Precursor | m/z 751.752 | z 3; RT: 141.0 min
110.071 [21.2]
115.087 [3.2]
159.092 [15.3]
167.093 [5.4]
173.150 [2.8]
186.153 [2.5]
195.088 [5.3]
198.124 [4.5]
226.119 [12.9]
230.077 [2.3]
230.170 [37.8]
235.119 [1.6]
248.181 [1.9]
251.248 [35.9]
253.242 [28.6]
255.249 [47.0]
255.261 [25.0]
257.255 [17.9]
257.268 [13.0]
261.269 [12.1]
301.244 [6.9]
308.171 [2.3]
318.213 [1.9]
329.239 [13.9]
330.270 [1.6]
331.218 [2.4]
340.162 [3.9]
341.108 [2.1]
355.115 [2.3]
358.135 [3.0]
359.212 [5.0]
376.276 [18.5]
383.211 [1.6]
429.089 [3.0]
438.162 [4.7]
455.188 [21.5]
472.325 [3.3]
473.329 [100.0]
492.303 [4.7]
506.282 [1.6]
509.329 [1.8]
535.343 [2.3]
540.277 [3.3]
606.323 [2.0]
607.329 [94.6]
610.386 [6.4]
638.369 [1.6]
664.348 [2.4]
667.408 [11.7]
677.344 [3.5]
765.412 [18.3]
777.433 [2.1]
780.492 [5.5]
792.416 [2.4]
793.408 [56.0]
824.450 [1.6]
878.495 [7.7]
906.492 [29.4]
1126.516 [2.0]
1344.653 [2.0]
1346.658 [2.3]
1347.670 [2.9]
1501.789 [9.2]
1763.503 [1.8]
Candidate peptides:
  (tmt)-VYDWIPQNDLLGHPK(tmt), 0.99
Mods: a TMT 6/10/11-plex tag on the N-terminus and a TMT 6/10/11-plex tag on K15
Elemental formula: C100[13C]8H163N23[15N]2O27
Monoisotopic mass: 2252.2359 Da
Intensity explained: 66%
Backbone bonds with an ion: 10 of 14
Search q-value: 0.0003
Protein: UDP-glucuronosyltransferase (A0A3Q2D3K9)
Position in protein: 352-366
Residues whose order the peaks leave open: P6-L10
Fragment matches:
y1 +K(tmt)	376.276
y2 +P	473.329
y3 +H	610.386
y4 +G	667.408
y5 +L	780.492
b1 +(tmt)-V	329.239
b2 +Y	492.303
b3 +D	607.329
b4 +W	793.408
b5 +I	906.492
a1	301.244
a4	765.412
a5	878.495
internal GH-CO	167.093
internal GH	195.088
internal PQ-CO	198.124
internal PQ	226.119
internal ND	230.077
internal HP	235.119
internal LGH	308.171
internal PQN	340.162
internal QND	358.135
internal PQND	455.188
immonium H	110.071
immonium W	159.092
whole tag	230.170

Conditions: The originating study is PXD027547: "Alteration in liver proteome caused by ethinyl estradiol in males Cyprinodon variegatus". Organism: Cyprinodon variegatus. Experimental condition: run type: fraction series; material: liver; sex: male; TMT mix: 5 ethinyl estradiol 100 ng/L pools and 5 solvent control (DMSO) pools; time: 7 days exposure. The protease here was trypsin. Data acquired on LTQ Orbitrap Elite.